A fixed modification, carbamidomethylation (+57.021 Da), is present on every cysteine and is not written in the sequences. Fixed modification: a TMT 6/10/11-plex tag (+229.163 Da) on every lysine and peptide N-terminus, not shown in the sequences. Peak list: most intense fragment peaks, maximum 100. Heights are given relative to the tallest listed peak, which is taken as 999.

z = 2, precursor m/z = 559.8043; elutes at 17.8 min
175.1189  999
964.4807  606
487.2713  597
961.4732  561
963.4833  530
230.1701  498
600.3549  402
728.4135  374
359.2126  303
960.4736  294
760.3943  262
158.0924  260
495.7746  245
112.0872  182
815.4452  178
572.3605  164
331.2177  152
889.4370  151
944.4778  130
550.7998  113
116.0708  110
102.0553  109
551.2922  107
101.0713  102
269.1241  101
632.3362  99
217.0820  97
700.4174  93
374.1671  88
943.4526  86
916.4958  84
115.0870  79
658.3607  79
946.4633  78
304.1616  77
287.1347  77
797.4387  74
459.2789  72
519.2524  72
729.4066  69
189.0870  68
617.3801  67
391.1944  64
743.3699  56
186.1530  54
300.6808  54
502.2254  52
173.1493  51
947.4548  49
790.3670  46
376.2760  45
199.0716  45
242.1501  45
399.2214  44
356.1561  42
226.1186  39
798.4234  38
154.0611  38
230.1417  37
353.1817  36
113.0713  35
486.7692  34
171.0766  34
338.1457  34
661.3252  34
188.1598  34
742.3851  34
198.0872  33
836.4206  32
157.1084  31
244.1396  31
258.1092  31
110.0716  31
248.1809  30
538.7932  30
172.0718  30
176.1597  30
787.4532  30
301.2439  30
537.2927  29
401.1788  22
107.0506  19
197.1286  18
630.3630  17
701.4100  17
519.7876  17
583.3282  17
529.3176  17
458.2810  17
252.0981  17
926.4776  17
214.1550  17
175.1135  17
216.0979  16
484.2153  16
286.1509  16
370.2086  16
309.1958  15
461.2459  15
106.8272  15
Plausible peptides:
* EQLQSER (99%)
Modifications: only the fixed ones
Elemental formula: C43[13C]4H80N13[15N]O17
Theoretical neutral mass: 1117.5930 Da
Error: +0.9 ppm
Share of listed intensity explained: 57%
Protein match: CWF19 like cell cycle control factor 2 (Cwf19l2, A0ABK0M071)
Measured neutral mass: 1117.594 Da
Peak identities:
y1: 175.1189
b2: 487.2713
cleaved tag: 230.1701
b3: 600.3549
b4: 728.4135
b1: 359.2126
y6: 760.3943
y1-NH3: 158.0924
imm. R-NH3: 112.0872
b5: 815.4452
a3: 572.3605
a1: 331.2177
precursor-H2O 2+: 550.7998
imm. E: 102.0553
precursor-NH3 2+: 551.2922
imm. Q: 101.0713
y5: 632.3362
SE internal: 217.0820
a4: 700.4174
y3-NH3: 374.1671
y2: 304.1616
y2-NH3: 287.1347
b5-H2O: 797.4387
a2: 459.2789
y4: 519.2524
SE-CO internal: 189.0870
y3: 391.1944
y6-NH3: 743.3699
y4-NH3: 502.2254
SE-H2O internal: 199.0716
QL internal: 242.1501
b5-NH3: 798.4234
y6-H2O: 742.3851
QS-H2O internal: 198.0872
y1-H2O: 157.1084
a5: 787.4532
b3-NH3: 583.3282
b6-H2O: 926.4776
QL-CO internal: 214.1550
QS internal: 216.0979
y2-H2O: 286.1509
QLQ internal: 370.2086

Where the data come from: Origin (species): Rattus norvegicus. Digestion: trypsin. Mass spectrometer: Q Exactive. Fragmentation method: HCD.